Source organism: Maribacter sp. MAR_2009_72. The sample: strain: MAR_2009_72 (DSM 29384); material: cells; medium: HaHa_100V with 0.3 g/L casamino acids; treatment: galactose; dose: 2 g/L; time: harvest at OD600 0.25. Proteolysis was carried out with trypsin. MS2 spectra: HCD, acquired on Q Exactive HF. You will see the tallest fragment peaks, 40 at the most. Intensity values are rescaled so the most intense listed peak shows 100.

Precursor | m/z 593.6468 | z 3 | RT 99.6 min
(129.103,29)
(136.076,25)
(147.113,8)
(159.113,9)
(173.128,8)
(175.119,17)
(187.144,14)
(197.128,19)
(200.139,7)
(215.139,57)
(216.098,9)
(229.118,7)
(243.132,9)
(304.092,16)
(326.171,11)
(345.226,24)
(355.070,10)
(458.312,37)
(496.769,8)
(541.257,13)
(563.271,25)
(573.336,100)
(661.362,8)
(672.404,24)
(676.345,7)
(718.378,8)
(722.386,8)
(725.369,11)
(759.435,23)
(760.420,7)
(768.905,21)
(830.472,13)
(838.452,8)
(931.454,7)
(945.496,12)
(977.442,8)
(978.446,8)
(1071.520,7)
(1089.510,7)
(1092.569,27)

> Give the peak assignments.
175.119 y1+, 345.226 y3+, 458.312 y4+, 573.336 y5+, 672.404 y6+, 759.435 y7+, 830.472 y8+, 945.496 y9+, 1092.569 y10+, 661.362 y12++, 718.378 y13++, 768.905 y14++, 243.132 b2+, 326.171 b3-H2O+, 541.257 b5-H2O+, 931.454 b8-H2O+, 1089.510 b10-H2O+, 215.139 a2+, 216.098 int TN, 229.118 int DL

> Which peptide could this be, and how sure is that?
{"EITNTKFDASVDLAVR": 0.99}

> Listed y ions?
y1, y3, y4, y5, y6, y7, y8, y9, y10, y12, y13 and y14.

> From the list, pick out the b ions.
b2.